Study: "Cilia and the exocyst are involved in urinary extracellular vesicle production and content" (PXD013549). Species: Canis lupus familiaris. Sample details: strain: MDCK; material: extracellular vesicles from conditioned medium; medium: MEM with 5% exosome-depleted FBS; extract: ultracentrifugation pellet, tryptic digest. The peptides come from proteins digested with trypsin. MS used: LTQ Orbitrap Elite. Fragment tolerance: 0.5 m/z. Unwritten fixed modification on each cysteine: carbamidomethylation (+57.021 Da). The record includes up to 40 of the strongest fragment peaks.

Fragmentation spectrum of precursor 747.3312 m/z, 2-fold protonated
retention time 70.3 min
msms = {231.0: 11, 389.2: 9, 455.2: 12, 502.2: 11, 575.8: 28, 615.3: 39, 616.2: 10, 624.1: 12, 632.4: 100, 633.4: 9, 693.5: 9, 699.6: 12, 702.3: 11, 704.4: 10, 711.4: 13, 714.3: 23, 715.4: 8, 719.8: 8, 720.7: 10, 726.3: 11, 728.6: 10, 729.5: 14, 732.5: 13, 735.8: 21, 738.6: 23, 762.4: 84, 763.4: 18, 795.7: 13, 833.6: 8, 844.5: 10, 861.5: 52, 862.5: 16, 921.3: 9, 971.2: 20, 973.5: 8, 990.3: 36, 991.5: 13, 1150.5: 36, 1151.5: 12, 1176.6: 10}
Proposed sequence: TELCEVFCHNGK - high, 99%
Chemical formula: C62H96N18O21S2
Monoisotopic mass: 1492.6439 Da
Mass error: +2.7 ppm
Bonds covered: 8 of 11
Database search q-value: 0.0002
From protein: Glutathione hydrolase (GGT1, A0A8P0P4U8)
Neutral mass: 1492.648 Da
Labelled peaks: 231.0 = b(2); 455.2 = y(4); 575.8 = y(9)++; 615.3 = y(5); 616.2 = y(5) iso1; 632.4 = y(10)++; 714.3 = b(6)-H2O; 715.4 = b(6)-H2O iso1; 738.6 = p-H2O++; 762.4 = y(6); 763.4 = y(6) iso1; 844.5 = y(7)-NH3; 861.5 = y(7); 862.5 = y(7) iso1; 973.5 = y(8)-NH3; 990.3 = y(8); 991.5 = y(8) iso1; 1150.5 = y(9); 1151.5 = y(9) iso1; 1176.6 = b(9)